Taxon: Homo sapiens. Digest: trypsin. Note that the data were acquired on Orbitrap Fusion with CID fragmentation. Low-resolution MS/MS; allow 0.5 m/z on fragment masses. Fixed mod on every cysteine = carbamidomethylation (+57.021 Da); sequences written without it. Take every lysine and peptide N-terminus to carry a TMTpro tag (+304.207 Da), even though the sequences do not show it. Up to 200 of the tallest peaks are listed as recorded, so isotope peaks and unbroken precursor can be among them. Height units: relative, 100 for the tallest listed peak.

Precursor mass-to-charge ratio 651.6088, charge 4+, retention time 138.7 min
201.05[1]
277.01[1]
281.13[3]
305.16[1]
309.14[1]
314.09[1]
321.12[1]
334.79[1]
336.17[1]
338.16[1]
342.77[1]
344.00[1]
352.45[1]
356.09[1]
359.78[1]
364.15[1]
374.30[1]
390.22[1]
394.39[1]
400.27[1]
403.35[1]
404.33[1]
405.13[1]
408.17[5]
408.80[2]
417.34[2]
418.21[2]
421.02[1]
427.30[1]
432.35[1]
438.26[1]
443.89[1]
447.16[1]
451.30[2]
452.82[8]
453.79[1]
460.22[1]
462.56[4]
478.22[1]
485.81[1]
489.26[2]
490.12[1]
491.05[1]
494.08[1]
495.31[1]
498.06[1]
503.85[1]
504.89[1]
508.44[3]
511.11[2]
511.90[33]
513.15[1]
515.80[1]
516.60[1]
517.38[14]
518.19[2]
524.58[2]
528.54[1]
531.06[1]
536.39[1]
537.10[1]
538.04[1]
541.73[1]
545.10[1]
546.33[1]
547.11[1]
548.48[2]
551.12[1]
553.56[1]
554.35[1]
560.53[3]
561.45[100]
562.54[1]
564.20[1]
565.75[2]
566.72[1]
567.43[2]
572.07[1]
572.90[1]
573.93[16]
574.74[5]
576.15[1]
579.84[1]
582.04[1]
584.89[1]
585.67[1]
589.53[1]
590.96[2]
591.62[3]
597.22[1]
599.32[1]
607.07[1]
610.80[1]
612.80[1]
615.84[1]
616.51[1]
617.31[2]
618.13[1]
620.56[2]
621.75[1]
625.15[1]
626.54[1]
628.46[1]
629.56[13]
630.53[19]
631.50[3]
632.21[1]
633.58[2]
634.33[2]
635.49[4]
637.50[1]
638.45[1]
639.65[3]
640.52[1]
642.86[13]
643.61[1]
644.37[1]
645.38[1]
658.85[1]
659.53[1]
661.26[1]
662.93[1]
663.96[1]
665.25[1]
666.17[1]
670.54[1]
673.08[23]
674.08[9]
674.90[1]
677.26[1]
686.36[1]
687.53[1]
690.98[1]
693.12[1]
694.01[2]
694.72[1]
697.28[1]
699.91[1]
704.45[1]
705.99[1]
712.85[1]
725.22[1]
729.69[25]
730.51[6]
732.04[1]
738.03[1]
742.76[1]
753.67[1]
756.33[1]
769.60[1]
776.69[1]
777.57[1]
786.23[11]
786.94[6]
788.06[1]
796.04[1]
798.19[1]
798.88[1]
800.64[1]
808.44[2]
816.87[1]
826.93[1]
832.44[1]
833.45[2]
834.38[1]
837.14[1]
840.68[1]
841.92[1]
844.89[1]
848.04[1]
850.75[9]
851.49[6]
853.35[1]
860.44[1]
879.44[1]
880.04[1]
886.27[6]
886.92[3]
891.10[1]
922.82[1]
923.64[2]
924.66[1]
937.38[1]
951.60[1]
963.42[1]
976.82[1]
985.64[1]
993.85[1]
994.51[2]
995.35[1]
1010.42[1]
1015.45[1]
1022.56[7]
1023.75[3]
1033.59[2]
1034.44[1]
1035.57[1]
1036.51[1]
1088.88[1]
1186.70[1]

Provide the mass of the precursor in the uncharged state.
With 1.00728 as the proton mass, (m/z − 1.00728) × 4 = 2602.406 Da.

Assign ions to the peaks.
629.56 y11 2+ | 673.08 y12 2+ +S | 786.23 y14 2+ +LI | 850.75 y15 2+ +E | 567.43 y15 3+ | 489.26 b2 +IA | 617.31 b3 +Q | 833.45 b5 +SE | 517.38 b7 2+ +AE | 573.93 b8 2+ +L | 630.53 b9 2+ +I | 561.45 y15-H2O 3+ | 786.94 b12-H2O 2+ | 729.69 y13 2+ or y20 3+ | 490.12 b2 M+1 | 834.38 b5 M+1

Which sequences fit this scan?
#1 IAQSEAELISDEAQADLALRR (0.99)

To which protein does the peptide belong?
Unconventional myosin-VI (MYO6, Q9UM54), residues 1016 to 1036.